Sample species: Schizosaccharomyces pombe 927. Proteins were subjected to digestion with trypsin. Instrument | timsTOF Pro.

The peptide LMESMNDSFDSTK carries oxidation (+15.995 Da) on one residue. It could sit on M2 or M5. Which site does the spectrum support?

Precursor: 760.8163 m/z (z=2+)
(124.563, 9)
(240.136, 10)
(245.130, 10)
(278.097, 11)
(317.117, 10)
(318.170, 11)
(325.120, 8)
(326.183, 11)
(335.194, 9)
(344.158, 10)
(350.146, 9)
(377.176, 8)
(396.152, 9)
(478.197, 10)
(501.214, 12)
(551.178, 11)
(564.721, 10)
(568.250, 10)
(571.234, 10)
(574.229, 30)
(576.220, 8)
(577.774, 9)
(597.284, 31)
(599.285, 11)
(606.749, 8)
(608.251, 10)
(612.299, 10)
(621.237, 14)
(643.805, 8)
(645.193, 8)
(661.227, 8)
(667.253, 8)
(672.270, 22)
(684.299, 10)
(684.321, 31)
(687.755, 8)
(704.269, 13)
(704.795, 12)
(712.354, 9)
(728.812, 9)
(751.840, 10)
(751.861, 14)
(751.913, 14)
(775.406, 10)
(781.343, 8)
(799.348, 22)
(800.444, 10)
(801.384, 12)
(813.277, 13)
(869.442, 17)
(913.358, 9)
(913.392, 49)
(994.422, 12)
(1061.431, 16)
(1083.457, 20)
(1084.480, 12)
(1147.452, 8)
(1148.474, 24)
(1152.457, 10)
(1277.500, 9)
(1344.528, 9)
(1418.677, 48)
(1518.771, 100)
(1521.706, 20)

Localized to M5: LMESM[+15.9949]NDSFDSTK. M5, not M2, is consistent with b(2) at 245.130, y(10)(2+) at 574.229 and y(10) at 1147.452.

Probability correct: 0.99
Annotated peaks:
245.130 → b(2)
318.170 → y(3)-NH3
335.194 → y(3)
574.229 → y(10)(2+)
597.284 → y(5)
608.251 → b(5)
672.270 → y(12)-CH4SO(2+)
684.321 → y(6)
704.269 → y(12)(2+)
728.812 → precursor-CH4SO(2+)
781.343 → y(7)-H2O
799.348 → y(7)
913.392 → y(8)
1083.457 → y(10)-CH4SO
1147.452 → y(10)